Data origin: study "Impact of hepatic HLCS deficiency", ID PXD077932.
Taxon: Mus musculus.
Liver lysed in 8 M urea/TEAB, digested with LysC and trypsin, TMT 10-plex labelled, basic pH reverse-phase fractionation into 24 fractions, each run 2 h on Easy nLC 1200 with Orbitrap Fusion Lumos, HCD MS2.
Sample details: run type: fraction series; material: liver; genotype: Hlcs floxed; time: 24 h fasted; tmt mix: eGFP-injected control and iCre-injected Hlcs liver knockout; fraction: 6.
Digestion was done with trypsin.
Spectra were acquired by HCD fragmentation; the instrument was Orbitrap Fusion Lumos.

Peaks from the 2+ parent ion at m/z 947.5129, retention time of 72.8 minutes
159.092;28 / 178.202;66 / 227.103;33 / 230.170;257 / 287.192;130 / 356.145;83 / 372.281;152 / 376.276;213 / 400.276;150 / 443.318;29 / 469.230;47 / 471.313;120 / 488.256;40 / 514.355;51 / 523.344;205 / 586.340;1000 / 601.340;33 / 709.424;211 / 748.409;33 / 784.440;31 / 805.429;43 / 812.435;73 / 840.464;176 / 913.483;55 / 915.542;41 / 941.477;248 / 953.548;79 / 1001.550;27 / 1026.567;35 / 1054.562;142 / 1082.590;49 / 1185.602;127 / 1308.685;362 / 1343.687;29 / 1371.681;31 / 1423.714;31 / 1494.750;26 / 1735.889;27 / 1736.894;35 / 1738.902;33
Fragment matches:
- W immonium, 159.092
- int(PE), 227.103
- whole tag, 230.170
- b1, 287.192
- int(PEE), 356.145
- a2, 372.281
- y1, 376.276
- b2, 400.276
- a3, 443.318
- int(PEEI), 469.230
- b3, 471.313
- y2, 523.344
- b4, 586.340
- y3, 709.424
- a6, 784.440
- b6, 812.435
- y4, 840.464
- a7, 913.483
- b7, 941.477
- y5, 953.548
- a8, 1026.567
- b8, 1054.562
- y6, 1082.590
- b9, 1185.602
- y8, 1308.685
- a10, 1343.687
- b10, 1371.681
- y9, 1423.714
- y10, 1494.750
ID: [+229.1629]-GIADPEEIMWFK[+229.1629]
Match probability: 99%
Formula: C83[13C]8H138N16[15N]2O23S
Calculated monoisotopic mass: 1893.0112 Da
Precursor mass error: +0.0 ppm
Matched intensity: 91%
Precursor neutral mass: 1893.011 Da
Order not fixed by the main ion series: P5-E6